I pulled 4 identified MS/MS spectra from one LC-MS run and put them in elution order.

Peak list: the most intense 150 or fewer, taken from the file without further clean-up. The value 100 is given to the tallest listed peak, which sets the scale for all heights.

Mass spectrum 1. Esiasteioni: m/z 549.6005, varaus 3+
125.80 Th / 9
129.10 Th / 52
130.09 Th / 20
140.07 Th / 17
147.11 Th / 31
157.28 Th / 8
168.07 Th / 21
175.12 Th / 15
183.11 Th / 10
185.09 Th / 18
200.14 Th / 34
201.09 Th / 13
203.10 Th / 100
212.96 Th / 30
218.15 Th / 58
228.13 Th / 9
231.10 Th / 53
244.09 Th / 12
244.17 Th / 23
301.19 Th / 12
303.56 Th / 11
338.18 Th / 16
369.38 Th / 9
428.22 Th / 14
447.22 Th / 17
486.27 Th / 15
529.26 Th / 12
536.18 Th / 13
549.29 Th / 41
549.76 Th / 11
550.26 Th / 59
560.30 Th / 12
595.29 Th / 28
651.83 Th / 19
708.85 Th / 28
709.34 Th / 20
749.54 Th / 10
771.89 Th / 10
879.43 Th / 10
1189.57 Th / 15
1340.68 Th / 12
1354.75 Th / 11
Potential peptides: {"TENLNEEEKLNN[+0.9840]AK": "90%", "TENLNEEEKLN[+0.9840]NAK": "10%"}
These differ only in where the modification sits.
Formula: C67H111N19O29 | From protein: Lymphocyte cytosolic protein 1 (LCP1, A0A3Q1LSN0)
Marked peaks for the first candidate: 147.11 y1; 218.15 y2; 447.22 y4; 560.30 y5; 1189.57 y10; 595.29 y10²⁺; 651.83 y11²⁺; 708.85 y12²⁺; 231.10 b2; 129.10 y1-H2O; 130.09 y1-NH3; 200.14 y2-H2O; 529.26 y9-H2O²⁺; 203.10 a2; 228.13 int(NL); 244.09 int(EN); 709.34 y12²⁺ M+1

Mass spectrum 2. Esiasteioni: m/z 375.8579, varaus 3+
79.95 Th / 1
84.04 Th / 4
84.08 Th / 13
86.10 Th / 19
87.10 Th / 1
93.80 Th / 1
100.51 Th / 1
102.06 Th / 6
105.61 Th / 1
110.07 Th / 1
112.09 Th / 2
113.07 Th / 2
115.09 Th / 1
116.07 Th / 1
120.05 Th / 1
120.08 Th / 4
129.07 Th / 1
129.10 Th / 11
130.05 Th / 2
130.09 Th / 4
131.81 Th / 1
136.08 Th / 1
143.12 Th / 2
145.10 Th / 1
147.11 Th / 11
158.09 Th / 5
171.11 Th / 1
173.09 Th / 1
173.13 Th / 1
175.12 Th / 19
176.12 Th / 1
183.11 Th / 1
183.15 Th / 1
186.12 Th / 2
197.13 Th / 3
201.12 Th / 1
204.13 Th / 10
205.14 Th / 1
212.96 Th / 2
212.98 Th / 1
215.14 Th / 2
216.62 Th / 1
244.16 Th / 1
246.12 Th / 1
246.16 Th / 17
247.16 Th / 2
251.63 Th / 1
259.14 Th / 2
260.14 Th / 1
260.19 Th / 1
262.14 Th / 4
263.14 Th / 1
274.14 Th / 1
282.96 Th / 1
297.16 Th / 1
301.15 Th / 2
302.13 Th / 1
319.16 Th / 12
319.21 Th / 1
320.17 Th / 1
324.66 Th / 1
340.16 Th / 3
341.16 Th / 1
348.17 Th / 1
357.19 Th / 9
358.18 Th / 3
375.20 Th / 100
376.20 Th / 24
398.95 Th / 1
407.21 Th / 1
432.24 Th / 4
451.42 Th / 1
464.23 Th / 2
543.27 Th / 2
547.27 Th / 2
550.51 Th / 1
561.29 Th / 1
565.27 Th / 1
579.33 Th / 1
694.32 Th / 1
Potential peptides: {"KFMGTELN[+0.9840]GK": "99%"}
Formula: C49H80N12O16S | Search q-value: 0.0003 | From protein: D-3-phosphoglycerate dehydrogenase (PHGDH, Q5EAD2)
Marked peaks: 147.11 y1; 204.13 y2; 319.16 y3; 432.24 y4; 216.62 y4²⁺; 561.29 y5; 407.21 b3; 464.23 b4; 565.27 b5; 694.32 b6; 129.10 y1-H2O; 130.09 y1-NH3; 186.12 y2-H2O; 301.15 y3-H2O; 302.13 y3-NH3; 543.27 y5-H2O; 259.14 b2-NH3; 547.27 b5-H2O; 274.14 b5-H2O²⁺; 84.04 immonium E-H2O; 84.08 immonium K-NH3; 86.10 immonium L/I; 102.06 immonium E; 120.08 immonium F; 87.10 immonium L/I M+1; 205.14 y2 M+1; 320.17 y3 M+1

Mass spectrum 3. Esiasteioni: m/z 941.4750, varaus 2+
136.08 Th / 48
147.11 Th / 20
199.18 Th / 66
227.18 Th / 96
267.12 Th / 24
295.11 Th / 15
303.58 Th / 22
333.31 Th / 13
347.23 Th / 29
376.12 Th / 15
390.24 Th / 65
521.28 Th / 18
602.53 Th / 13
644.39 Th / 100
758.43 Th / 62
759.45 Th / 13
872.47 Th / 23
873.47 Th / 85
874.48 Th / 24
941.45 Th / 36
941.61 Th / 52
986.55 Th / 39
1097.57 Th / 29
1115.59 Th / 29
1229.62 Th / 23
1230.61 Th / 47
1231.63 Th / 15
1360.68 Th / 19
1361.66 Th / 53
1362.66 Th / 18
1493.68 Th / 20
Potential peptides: {"ILYMMDEIN[+0.9840]NPSLTVK": "95%"}
Formula: C83H136N18O27S2 | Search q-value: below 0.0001
Marked peaks: 147.11 y1; 347.23 y3; 644.39 y6; 758.43 y7; 873.47 y8; 986.55 y9; 1115.59 y10; 1230.61 y11; 1361.66 y12; 227.18 b2; 390.24 b3; 521.28 b4; 1097.57 y10-H2O; 199.18 a2; 267.12 int(YM-CO); 295.11 int(YM); 376.12 int(MDE); 136.08 immonium Y; 874.48 y8 M+1; 1362.66 y12 M+1

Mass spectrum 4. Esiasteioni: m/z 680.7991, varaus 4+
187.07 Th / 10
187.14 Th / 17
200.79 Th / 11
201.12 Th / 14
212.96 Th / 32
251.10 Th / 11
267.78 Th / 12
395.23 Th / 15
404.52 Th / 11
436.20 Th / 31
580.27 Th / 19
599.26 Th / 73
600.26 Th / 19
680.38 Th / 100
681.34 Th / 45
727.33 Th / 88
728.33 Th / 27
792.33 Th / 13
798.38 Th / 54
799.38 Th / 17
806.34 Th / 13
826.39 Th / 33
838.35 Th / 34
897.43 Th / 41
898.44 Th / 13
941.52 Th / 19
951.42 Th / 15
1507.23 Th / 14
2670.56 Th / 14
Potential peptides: {"GNDDHWIIDTDYETFAVQYSC[+71.0371]R selected as M+1": "90%"}
Formula: C119H167N31O41S | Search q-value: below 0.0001 | From protein: Retinol-binding protein 4 (RBP4, P18902)
Marked peaks: 436.20 y3; 599.26 y4; 727.33 y5; 826.39 y6; 897.43 y7; 838.35 b7; 251.10 int(YS); 728.33 y5 M+1

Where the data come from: Sample from Bos taurus. Sample conditions: strain: German Holstein; material: kidney cortex and medulla; medium: total mixed ration, 15% crude protein. The peptides come from proteins digested with trypsin. The peptides were measured on Q Exactive HF.